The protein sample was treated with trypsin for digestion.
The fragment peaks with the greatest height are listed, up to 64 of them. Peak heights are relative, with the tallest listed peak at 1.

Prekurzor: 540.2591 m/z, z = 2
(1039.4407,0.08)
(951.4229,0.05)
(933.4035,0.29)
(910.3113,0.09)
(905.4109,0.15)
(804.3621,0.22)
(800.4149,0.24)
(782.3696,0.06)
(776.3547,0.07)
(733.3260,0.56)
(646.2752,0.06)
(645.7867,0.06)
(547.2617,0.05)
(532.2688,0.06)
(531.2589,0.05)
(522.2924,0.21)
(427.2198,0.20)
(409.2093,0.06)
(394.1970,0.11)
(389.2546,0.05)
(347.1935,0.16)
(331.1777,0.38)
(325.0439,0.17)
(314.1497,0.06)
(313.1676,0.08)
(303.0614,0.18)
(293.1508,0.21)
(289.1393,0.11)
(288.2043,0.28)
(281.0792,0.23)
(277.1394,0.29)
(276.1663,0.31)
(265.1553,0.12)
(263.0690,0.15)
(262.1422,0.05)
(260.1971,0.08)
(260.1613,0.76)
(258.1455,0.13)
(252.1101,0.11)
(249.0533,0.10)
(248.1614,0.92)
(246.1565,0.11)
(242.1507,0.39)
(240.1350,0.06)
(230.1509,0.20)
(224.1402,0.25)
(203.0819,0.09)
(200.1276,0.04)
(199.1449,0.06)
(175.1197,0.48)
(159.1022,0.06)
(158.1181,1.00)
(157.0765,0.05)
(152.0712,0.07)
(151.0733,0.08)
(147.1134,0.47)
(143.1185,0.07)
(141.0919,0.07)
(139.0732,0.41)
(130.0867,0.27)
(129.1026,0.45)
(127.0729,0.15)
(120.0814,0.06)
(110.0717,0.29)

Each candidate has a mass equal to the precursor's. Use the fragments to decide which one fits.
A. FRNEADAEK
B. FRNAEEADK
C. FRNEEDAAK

A, i.e. FRNEADAEK. Looking at matched b and y ions, we get 6 for A, 4 for B and 4 for C.

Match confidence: 0.98
Marked peaks:
mz,ion
120.08,F immonium
129.10,y1-H2O
130.09,y1-NH3
147.11,y1
258.15,y2-H2O
347.19,y3
531.26,parent-H2O²⁺
547.26,b4
733.33,b6
804.36,b7
905.41,a8
933.40,b8